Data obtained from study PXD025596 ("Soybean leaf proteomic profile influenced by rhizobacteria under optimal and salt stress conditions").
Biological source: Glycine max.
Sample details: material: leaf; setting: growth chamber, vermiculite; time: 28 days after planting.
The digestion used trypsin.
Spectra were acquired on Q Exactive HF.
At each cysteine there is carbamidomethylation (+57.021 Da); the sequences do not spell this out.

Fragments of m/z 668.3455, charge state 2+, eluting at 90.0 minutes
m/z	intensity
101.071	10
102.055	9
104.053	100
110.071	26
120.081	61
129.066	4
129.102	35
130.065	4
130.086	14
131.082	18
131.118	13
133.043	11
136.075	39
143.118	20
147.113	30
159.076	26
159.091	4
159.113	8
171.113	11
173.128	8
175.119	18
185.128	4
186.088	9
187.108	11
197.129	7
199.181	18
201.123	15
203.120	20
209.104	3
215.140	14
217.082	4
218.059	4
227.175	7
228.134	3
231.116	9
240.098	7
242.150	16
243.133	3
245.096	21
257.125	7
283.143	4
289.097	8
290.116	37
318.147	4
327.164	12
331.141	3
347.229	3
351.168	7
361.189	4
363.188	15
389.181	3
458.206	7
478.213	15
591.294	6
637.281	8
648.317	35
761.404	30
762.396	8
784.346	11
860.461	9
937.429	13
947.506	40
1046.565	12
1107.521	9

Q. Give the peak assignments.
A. 104.05 imm(M), 947.51 y9, 290.12 b3, 129.10 y1-H2O, 648.32 y6, 147.11 y1, 761.40 y7, 159.08 b2, 203.12 MV-CO internal, 143.12 IG-CO internal, 131.08 a2, 363.19 y3, 478.21 y4, 130.09 y1-NH3, 1046.57 y10, 171.11 IG internal, 187.11 VS internal, 860.46 y8, 102.06 imm(E), 231.12 MV internal, 159.11 VS-CO internal, 458.21 b5-H2O, 591.29 y5, 361.19 a4, 318.15 MVS internal, 217.08 SE internal, 389.18 b4

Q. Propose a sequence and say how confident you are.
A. SAMVSVIGLDSEK
Chance of being right: 99%

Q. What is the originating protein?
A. Malonyltransferase (MT2, I1MZV4), residues 185 to 197 (other genes whose proteins hold it: 1).

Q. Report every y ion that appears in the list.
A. y1, y3, y4, y5, y6, y7, y8, y9 and y10.